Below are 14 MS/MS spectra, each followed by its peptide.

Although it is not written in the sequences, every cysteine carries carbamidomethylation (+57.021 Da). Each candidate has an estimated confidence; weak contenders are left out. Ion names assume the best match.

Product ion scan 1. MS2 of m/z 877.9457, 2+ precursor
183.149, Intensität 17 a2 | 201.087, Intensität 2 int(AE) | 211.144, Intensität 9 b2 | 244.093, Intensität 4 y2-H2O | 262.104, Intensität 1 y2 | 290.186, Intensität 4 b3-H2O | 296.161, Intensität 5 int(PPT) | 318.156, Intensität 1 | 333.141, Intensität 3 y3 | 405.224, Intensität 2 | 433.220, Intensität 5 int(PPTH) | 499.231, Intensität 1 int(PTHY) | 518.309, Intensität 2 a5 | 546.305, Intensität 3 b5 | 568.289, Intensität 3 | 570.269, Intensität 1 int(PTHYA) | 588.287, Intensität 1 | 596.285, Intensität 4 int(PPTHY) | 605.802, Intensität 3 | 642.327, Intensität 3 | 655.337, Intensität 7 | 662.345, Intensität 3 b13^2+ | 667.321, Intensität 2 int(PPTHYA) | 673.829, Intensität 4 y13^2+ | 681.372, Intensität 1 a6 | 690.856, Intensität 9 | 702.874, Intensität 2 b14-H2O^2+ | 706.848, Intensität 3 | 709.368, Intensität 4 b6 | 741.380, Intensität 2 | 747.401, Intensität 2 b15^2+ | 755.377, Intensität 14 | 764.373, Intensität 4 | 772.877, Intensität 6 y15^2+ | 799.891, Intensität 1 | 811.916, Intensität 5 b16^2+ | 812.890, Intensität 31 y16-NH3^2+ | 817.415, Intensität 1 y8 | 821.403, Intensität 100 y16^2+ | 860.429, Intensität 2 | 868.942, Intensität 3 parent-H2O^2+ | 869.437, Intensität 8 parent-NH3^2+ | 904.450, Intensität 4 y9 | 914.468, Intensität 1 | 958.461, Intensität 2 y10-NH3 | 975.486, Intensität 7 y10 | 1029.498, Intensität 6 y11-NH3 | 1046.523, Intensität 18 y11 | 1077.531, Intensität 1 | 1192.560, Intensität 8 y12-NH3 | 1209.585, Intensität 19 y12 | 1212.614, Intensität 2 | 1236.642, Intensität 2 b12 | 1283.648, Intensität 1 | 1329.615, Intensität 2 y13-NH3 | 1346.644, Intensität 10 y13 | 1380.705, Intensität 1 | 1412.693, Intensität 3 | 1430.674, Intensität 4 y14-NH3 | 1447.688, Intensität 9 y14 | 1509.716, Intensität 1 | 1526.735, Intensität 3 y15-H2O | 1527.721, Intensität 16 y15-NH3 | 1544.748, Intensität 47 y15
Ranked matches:
1. IPPTHYAASRAASVAEN [0.99]
Modified residues: none
Monoisotopic mass: 1753.8747 Da

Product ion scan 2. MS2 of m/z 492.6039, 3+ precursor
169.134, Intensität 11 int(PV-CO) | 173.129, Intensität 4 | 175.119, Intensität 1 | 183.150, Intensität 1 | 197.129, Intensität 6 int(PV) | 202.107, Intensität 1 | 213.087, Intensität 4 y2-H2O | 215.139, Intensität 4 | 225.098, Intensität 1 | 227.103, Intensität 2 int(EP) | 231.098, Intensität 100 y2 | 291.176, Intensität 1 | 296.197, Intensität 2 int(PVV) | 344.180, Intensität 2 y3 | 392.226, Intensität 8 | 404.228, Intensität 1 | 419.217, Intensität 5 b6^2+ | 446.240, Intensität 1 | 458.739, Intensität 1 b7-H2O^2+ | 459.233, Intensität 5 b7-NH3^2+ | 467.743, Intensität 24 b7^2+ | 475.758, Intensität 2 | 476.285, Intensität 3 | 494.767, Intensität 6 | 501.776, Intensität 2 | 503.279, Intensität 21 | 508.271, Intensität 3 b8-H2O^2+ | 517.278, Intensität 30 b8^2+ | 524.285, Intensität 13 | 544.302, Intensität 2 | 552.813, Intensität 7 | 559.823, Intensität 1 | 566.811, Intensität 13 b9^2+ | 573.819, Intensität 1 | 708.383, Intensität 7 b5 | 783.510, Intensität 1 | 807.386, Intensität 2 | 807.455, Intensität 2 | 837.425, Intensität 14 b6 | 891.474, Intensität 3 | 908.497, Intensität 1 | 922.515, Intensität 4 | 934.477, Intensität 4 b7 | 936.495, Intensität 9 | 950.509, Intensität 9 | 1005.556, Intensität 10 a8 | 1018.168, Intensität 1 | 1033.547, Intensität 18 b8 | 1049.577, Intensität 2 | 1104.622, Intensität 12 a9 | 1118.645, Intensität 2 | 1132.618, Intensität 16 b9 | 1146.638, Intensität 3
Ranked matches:
1. KFRFEEPVVLPD [0.99]
Modified residues: none
Monoisotopic mass: 1474.7820 Da

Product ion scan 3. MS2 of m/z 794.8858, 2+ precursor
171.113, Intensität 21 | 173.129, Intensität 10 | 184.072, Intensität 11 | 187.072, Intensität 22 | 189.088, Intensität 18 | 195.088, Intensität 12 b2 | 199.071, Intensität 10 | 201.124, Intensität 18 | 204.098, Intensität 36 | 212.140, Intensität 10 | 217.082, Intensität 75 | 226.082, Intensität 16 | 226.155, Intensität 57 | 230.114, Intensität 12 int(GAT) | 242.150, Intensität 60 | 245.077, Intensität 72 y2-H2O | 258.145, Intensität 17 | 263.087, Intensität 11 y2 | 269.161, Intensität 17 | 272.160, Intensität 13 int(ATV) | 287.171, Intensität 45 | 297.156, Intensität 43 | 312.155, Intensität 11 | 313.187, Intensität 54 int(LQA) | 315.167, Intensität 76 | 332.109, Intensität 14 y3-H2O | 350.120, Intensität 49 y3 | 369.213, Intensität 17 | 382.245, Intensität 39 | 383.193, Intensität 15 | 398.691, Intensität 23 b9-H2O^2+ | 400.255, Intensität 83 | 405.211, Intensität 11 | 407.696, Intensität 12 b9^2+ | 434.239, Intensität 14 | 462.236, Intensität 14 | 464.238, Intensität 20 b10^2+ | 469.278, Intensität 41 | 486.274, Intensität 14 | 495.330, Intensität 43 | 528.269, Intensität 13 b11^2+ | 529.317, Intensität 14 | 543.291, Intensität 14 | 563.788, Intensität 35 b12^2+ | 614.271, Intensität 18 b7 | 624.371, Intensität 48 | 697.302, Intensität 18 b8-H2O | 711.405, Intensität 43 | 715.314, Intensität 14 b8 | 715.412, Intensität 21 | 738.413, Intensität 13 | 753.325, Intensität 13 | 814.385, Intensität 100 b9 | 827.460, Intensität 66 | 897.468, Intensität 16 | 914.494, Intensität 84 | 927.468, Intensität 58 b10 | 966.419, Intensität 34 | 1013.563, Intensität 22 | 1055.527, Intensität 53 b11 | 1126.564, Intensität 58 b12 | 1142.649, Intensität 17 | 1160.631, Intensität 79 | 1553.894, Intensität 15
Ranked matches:
1. GHSFGGATVLQALSED [0.99]
Modified residues: none
Monoisotopic mass: 1587.7529 Da

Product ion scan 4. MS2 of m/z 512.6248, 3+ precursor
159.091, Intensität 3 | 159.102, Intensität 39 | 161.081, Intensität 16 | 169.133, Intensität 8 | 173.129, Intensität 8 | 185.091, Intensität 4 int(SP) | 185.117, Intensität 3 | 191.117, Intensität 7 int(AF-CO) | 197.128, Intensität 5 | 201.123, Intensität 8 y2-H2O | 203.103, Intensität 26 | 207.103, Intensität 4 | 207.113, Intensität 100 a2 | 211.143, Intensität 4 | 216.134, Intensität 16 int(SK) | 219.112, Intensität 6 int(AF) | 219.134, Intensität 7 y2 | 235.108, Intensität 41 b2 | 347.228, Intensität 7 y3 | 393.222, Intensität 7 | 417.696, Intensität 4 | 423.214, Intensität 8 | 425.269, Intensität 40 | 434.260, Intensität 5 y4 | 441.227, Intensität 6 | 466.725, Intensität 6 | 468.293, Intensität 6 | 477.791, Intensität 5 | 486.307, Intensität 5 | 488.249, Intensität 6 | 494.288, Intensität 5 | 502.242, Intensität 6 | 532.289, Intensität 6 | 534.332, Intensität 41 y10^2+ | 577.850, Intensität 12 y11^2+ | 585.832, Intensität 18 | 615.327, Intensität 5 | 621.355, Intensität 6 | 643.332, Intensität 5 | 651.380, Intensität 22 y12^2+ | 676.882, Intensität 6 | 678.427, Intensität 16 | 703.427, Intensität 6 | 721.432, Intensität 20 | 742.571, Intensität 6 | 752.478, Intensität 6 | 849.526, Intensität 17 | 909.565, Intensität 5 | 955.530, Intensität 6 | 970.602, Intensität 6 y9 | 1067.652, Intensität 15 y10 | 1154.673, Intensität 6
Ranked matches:
1. YAFSPPRGLLSKSL [0.99]
Modified residues: none
Monoisotopic mass: 1534.8508 Da

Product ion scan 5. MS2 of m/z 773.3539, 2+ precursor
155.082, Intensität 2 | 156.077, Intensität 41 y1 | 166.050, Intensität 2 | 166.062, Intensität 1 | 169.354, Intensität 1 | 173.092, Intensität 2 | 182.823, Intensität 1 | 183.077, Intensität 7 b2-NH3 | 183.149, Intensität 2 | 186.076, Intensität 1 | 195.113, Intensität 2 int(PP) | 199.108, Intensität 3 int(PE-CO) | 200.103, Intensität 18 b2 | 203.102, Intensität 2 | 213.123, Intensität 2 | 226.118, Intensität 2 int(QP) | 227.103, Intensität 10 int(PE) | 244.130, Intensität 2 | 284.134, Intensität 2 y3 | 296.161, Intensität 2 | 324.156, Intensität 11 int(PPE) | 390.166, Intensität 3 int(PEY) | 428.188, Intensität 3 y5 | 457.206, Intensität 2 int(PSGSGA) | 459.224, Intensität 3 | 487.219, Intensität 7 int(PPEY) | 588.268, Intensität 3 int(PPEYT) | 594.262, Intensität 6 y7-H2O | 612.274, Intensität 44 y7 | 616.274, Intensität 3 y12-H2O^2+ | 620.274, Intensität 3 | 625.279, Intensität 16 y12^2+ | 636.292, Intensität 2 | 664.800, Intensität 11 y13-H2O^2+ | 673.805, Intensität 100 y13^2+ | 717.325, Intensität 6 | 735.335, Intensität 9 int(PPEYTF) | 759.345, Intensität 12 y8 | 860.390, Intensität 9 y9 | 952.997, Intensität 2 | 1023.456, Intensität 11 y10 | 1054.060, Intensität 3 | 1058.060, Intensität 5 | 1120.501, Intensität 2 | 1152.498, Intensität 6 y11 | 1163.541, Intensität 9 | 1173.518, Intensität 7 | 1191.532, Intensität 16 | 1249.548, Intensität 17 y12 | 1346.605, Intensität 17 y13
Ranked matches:
1. AQPPEYTFPSGSGAH [0.99]
Modified residues: none
Monoisotopic mass: 1544.6896 Da

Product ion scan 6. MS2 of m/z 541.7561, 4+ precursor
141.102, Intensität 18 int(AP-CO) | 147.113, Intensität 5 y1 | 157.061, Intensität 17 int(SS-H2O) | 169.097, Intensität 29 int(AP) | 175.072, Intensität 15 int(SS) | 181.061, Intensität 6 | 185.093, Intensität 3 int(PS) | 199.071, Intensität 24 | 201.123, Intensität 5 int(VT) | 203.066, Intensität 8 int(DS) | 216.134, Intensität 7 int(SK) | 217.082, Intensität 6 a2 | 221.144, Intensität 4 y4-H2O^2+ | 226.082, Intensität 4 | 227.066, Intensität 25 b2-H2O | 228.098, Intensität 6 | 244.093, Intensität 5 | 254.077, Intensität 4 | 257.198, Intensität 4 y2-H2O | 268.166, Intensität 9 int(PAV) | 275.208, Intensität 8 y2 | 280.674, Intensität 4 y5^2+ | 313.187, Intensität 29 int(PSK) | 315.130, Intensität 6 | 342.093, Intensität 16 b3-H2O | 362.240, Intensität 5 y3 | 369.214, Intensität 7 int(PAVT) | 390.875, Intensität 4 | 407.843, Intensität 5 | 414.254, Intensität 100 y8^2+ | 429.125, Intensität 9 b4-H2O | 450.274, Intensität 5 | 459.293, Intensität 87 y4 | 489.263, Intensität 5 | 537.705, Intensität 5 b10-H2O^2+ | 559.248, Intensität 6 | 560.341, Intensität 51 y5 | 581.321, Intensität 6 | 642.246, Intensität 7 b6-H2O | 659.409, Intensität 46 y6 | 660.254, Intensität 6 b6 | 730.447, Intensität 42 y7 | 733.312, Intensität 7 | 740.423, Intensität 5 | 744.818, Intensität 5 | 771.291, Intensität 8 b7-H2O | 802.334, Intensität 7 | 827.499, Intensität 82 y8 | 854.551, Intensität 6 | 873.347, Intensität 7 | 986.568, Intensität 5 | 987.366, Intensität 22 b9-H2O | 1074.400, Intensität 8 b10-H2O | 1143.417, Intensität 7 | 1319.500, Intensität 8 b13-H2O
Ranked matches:
1. EDDSGRETDSSSAPAVTPSKK [0.90]
Modified residues: none
Monoisotopic mass: 2162.9927 Da

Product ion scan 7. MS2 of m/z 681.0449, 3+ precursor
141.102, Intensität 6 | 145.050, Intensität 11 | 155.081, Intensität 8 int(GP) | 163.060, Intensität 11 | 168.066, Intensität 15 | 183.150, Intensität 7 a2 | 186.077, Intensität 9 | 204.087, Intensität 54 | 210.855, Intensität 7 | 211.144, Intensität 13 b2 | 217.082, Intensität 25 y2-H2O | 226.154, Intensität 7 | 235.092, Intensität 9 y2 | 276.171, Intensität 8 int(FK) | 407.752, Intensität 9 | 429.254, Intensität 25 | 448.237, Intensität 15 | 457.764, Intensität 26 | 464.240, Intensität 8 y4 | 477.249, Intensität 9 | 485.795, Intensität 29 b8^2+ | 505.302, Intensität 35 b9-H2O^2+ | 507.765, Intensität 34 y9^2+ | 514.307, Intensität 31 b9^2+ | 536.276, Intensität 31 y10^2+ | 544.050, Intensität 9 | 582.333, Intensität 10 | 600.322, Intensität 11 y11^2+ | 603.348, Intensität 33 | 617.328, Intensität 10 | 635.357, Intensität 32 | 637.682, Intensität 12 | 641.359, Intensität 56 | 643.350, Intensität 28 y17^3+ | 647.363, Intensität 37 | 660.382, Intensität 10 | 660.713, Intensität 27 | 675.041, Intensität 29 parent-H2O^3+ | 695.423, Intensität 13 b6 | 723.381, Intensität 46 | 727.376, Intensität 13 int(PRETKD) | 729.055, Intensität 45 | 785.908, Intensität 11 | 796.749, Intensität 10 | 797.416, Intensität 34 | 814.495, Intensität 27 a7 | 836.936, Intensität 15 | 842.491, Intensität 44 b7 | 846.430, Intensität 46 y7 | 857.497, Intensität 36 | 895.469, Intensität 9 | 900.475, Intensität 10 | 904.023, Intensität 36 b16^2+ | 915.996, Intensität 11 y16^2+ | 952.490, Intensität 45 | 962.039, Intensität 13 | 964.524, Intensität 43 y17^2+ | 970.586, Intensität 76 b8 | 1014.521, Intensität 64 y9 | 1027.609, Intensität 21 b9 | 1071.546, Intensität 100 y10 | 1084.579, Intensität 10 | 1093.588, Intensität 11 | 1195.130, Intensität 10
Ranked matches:
1. LPLRSQFKGPAPRETKDT [0.99]
Modified residues: none
Monoisotopic mass: 2040.1116 Da

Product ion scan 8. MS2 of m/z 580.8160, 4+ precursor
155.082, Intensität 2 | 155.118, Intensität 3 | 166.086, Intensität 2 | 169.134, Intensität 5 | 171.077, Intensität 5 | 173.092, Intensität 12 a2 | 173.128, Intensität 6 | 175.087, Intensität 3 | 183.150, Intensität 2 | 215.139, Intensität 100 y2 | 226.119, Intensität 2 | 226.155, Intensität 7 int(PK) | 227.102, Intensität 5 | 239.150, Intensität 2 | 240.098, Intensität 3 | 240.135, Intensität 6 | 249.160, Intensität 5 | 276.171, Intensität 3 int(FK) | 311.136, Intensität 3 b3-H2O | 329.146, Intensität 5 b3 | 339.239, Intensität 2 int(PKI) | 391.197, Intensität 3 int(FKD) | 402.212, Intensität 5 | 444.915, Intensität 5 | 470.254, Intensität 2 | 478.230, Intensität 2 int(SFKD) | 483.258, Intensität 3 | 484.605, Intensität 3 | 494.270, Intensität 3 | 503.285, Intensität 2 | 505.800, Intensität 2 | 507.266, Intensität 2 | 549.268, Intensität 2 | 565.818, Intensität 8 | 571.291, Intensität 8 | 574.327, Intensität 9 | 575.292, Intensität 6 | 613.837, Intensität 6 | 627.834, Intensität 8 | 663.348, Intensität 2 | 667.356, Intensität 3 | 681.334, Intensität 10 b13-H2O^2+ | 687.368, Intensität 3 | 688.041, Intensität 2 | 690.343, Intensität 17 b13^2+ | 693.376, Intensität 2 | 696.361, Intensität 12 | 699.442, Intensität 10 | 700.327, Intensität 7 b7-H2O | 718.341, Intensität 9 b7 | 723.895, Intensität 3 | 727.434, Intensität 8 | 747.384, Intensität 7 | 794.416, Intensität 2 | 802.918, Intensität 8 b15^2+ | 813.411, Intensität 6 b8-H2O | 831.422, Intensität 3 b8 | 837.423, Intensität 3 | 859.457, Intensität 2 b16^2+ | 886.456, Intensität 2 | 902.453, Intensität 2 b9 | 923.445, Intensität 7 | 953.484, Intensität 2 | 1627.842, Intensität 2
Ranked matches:
1. EAQKSSSIASFKDPKISTSLPV [0.90]
Modified residues: none
Monoisotopic mass: 2319.2322 Da

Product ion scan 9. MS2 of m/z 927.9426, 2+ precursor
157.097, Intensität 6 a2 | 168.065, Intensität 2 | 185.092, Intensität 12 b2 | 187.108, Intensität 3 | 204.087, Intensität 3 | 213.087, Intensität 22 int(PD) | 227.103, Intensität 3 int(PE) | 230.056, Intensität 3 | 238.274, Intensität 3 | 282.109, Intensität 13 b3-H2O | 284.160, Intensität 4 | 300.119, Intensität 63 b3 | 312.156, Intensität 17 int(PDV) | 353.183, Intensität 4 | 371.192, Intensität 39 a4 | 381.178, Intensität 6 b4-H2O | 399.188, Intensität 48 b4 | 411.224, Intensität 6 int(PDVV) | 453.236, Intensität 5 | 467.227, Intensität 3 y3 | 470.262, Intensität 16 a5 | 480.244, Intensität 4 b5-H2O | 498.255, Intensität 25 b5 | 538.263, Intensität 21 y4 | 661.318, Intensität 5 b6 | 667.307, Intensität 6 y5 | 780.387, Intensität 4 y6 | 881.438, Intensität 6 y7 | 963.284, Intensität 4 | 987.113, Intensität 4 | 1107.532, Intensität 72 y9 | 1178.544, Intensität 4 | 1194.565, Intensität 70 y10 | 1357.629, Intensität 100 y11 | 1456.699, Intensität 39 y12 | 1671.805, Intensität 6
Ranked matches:
1. SPDVVYSPETIEARYE [0.99]
Modified residues: none
Monoisotopic mass: 1853.8683 Da

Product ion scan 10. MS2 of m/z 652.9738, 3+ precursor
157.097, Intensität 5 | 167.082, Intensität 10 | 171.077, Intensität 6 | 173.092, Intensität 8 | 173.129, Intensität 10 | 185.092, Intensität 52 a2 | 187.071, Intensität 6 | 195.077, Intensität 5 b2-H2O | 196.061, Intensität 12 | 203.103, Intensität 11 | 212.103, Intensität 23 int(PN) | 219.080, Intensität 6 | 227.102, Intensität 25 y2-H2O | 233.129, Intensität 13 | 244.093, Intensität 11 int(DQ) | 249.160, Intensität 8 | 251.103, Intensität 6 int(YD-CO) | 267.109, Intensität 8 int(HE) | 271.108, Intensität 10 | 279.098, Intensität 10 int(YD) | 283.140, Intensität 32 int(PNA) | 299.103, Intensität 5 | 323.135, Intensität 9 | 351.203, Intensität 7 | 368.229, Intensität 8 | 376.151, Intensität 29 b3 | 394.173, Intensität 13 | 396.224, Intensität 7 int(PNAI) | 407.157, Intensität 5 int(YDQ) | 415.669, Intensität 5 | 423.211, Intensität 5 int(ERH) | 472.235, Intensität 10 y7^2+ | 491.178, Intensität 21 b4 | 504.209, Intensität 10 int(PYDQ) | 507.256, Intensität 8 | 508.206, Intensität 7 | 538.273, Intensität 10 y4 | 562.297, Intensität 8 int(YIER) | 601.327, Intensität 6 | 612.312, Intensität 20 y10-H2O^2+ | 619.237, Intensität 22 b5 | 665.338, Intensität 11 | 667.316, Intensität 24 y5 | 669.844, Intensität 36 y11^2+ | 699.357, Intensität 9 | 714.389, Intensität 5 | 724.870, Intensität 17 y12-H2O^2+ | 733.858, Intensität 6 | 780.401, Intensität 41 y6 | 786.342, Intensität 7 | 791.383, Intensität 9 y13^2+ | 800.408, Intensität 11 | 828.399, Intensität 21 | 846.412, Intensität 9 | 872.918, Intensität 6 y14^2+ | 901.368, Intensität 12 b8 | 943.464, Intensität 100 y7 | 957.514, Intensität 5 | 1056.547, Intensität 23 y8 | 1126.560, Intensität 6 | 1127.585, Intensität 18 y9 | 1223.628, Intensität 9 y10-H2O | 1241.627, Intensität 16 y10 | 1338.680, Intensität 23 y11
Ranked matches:
1. DPYDQPNAIYIERHEP [0.99]
Modified residues: none
Monoisotopic mass: 1955.9014 Da

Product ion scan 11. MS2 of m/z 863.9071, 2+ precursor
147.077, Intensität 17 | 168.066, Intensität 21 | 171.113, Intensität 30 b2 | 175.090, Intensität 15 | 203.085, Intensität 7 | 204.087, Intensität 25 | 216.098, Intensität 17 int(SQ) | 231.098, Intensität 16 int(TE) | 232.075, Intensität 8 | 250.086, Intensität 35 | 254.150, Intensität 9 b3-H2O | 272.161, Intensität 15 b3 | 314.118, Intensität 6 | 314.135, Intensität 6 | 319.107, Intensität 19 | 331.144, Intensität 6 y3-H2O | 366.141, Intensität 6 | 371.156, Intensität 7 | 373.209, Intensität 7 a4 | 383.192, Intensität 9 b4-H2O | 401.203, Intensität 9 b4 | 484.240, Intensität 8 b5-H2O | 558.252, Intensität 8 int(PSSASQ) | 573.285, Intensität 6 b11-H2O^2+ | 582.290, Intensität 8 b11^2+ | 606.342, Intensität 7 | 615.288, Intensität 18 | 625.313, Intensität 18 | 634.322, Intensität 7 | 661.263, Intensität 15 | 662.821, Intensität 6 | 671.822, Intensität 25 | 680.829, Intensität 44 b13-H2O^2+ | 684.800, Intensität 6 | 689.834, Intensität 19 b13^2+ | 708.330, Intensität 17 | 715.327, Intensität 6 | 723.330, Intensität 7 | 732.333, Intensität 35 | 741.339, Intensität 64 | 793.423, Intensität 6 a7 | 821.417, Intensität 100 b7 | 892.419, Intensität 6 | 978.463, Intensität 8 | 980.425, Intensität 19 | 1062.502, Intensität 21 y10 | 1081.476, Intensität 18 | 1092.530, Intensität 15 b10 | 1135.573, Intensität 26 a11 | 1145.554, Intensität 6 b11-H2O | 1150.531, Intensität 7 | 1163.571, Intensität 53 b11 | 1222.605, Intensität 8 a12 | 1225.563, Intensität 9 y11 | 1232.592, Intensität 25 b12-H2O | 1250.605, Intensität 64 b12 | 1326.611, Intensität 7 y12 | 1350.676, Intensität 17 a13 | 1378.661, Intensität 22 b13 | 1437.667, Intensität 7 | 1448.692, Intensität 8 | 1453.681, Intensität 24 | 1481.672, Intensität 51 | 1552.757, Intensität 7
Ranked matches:
1. LGTETYRPSSASQCVA [0.98]
Modified residues: only the fixed ones
Monoisotopic mass: 1725.7992 Da

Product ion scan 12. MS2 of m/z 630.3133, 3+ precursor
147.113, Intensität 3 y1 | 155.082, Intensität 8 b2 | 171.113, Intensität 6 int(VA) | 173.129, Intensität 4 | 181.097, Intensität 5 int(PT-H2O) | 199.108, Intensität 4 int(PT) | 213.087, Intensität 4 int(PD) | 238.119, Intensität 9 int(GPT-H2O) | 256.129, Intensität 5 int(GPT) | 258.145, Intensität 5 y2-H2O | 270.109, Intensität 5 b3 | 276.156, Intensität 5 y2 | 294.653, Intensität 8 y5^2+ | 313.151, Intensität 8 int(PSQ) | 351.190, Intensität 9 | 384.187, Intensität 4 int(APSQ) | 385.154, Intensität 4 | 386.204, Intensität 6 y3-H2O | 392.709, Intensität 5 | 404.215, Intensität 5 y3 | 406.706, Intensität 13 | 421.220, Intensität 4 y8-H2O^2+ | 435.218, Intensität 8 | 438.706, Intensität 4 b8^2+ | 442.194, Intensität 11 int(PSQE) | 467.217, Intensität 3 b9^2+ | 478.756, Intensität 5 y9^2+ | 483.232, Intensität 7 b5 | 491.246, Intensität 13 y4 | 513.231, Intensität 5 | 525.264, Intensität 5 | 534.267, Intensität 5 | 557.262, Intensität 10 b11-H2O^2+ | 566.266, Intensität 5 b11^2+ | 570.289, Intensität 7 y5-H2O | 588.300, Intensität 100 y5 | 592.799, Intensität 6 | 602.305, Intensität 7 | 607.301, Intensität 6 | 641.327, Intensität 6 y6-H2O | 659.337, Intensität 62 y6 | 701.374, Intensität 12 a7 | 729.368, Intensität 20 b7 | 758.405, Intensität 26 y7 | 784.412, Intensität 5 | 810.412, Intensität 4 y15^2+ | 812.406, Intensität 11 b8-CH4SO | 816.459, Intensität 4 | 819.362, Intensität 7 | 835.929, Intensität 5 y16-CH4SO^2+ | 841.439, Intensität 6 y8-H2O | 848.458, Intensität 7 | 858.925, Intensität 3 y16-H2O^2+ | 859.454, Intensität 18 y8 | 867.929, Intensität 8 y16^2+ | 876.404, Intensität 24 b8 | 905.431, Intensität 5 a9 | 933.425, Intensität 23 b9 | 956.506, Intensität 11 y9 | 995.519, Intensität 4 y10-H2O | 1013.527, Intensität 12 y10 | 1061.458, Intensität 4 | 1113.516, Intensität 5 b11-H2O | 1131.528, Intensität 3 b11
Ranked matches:
1. GPDGRFVM(ox)GPTVAPSQEK [0.99]
Modified residues: oxidation on M8
Monoisotopic mass: 1887.9149 Da

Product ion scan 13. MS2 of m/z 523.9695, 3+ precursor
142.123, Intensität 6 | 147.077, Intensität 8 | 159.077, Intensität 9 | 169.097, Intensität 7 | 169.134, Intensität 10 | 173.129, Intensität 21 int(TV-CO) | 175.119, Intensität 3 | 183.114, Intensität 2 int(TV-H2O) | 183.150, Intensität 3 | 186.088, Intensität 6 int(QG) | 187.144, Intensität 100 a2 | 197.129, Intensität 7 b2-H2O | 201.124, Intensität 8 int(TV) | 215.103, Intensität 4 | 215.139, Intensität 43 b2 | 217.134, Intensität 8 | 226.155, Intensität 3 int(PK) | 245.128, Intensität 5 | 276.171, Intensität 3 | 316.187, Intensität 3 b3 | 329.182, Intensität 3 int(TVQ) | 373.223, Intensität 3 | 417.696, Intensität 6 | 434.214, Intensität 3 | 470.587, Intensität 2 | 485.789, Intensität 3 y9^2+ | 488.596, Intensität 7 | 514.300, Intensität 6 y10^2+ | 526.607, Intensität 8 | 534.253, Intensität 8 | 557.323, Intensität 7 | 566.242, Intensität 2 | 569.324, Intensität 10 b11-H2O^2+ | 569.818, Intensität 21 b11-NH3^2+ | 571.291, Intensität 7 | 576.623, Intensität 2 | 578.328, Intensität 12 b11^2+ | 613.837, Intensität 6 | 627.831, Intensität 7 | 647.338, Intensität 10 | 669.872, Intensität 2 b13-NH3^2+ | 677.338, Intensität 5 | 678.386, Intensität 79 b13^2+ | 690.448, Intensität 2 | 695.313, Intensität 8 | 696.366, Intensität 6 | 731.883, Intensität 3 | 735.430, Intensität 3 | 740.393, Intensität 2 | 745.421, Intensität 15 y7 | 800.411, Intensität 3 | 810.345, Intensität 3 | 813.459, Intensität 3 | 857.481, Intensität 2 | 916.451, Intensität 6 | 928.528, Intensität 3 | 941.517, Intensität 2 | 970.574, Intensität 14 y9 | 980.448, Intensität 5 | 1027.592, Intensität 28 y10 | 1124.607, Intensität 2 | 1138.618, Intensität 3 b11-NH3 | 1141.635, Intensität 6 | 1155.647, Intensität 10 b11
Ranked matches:
1. TITVQGPKSSRSLPV [0.99]
Modified residues: none
Monoisotopic mass: 1568.8886 Da

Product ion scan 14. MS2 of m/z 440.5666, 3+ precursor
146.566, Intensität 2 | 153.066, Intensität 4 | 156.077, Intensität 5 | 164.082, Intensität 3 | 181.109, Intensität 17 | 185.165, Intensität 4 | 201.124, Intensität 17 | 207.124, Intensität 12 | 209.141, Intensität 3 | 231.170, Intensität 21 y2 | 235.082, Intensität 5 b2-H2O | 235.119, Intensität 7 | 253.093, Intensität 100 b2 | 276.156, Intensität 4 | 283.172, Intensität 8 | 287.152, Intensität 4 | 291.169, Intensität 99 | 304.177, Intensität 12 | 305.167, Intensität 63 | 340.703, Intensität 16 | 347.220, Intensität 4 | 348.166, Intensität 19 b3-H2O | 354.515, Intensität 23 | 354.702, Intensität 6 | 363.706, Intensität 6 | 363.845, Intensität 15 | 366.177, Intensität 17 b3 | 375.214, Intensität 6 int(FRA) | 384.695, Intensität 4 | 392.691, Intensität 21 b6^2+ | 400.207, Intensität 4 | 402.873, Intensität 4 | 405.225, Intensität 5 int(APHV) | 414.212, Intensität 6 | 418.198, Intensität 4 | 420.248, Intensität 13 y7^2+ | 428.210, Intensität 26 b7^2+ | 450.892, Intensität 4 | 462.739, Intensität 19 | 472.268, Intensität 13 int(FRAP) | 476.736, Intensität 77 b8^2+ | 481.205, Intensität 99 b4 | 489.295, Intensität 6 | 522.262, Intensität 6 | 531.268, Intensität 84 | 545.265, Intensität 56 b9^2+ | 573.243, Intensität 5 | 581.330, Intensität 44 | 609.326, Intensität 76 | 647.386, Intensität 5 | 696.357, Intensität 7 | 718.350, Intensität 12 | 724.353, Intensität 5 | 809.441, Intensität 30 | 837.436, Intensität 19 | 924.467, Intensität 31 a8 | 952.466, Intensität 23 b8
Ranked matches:
1. HDLDFRAPHVL [0.90]
Modified residues: none
Monoisotopic mass: 1318.6782 Da

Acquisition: No protease step here; the peptides were measured undigested. Which instrument? Q Exactive.